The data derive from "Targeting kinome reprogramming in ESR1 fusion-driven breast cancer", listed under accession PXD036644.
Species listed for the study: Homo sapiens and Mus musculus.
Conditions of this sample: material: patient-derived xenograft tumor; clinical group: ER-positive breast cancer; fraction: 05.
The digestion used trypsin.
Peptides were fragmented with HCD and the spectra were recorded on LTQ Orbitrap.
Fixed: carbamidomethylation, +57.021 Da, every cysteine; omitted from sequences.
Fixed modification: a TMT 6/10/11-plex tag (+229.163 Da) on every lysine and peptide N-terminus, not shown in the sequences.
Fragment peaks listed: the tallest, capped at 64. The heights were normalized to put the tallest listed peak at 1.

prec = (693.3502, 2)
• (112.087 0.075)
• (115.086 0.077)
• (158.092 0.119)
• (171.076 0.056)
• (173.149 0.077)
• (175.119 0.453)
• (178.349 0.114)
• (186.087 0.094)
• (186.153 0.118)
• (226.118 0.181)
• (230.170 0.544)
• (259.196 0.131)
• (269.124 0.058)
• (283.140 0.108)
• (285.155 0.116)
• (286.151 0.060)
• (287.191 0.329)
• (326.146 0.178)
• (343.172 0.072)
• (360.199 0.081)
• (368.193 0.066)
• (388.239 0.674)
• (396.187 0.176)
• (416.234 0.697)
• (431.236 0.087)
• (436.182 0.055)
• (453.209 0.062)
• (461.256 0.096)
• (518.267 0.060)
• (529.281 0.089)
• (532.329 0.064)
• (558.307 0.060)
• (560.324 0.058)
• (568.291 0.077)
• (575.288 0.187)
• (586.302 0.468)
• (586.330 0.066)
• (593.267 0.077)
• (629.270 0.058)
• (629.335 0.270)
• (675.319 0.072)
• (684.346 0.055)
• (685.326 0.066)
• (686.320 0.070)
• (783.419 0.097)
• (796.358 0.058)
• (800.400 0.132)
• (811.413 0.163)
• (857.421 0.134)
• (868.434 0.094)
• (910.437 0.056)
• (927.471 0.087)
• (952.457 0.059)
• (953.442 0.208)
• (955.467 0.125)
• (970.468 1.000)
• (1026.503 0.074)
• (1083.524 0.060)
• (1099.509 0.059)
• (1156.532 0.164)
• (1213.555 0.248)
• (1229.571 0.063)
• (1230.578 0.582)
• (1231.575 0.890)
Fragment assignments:
* 175.119 = y1 +R
* 360.199 = y3 +GQ
* 431.236 = y4 +A
* 518.267 = y5 +S
* 575.288 = y6 +G
* 800.400 = y8 +PQ
* 857.421 = y9 +G
* 970.468 = y10 +P[Oxidation]
* 1099.509 = y11 +E
* 287.191 = b1 +G
* 416.234 = b2 +E
* 529.281 = b3 +P[Oxidation]
* 586.302 = b4 +G
* 811.413 = b6 +PQ
* 868.434 = b7 +G
* 955.467 = b8 +S
* 1026.503 = b9 +A
* 1083.524 = b10 +G
* 158.092 = y1-NH3
* 286.151 = y2-NH3
* 343.172 = y3-NH3
* 686.320 = y7-NH3
* 952.457 = y10-H2O
* 953.442 = y10-NH3
* 568.291 = b4-H2O
* 259.196 = a1
* 388.239 = a2
* 558.307 = a4
* 783.419 = a6
* 927.471 = a8
* 684.346 = parent-H2O++
* 171.076 = int(P[Oxidation]G)
* 186.087 = int(QG)
* 226.118 = int(PQ)
* 283.140 = int(GPQ)
* 396.187 = int(P[Oxidation]GPQ)
* 453.209 = int(P[Oxidation]GPQG)
* 112.087 = immonium R-NH3
* 230.170 = cleaved tag
Proposed peptide: GEP[Oxidation]GPQGSAGQR (90%)
Theoretical neutral mass: 1384.6898 Da
Precursor error: -2.8 ppm
Explained intensity: 66%
Cleavages seen: 10 of 11
Taxon: Homo sapiens
Measured neutral mass: 1384.686 Da
Order taken from the database: P5-Q6